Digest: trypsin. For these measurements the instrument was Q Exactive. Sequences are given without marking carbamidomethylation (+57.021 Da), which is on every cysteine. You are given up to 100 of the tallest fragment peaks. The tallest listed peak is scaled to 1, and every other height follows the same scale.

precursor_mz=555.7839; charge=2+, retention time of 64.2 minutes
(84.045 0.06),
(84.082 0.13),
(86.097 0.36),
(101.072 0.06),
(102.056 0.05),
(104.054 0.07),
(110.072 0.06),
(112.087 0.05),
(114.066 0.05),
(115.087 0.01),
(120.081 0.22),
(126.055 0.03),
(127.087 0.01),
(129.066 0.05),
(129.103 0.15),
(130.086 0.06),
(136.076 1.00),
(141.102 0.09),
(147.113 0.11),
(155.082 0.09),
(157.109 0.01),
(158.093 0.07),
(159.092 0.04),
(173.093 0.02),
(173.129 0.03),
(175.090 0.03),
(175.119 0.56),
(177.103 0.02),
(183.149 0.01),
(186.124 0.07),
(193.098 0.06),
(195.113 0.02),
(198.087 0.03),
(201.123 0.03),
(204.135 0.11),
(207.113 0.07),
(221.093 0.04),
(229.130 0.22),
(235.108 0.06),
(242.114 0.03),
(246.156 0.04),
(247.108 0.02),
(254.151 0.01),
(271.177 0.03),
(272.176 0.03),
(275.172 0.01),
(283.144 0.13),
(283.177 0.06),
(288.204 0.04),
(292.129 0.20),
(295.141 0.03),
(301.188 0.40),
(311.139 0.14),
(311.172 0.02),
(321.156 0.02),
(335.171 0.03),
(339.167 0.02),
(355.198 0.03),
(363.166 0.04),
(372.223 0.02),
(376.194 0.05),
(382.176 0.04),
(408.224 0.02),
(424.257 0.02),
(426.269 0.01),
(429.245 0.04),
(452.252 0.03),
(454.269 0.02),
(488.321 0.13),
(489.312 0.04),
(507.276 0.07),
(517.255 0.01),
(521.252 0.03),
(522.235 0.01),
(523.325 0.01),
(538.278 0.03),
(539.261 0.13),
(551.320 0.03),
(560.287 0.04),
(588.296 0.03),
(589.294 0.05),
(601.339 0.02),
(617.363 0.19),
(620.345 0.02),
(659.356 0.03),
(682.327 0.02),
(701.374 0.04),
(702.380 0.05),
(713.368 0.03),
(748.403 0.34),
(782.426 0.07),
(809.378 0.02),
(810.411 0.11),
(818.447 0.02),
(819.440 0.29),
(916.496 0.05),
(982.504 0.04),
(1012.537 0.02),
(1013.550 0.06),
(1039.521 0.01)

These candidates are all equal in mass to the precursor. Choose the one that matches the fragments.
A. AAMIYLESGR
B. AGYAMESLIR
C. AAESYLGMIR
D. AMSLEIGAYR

The answer is B, AGYAMESLIR. Ion matches (b and y): 2 for A, 11 for B, 3 for C and 2 for D.

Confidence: 99%
What each peak is: imm(E-H2O) = 84.045, imm(L/I) = 86.097, a2 = 101.072, imm(E) = 102.056, imm(M) = 104.054, imm(R-NH3) = 112.087, b2 = 129.066, imm(Y) = 136.076, y1-H2O = 157.109, y1-NH3 = 158.093, int. SL-CO = 173.129, y1 = 175.119, int. GY-CO = 193.098, int. SL = 201.123, int. YA-CO = 207.113, int. GY = 221.093, int. YA = 235.108, y2-NH3 = 271.177, y2 = 288.204, b3 = 292.129, a4 = 335.171, b4 = 363.166, y4 = 488.321, y5 = 617.363, y6 = 748.403, y7 = 819.440, y8 = 982.504, y9 = 1039.521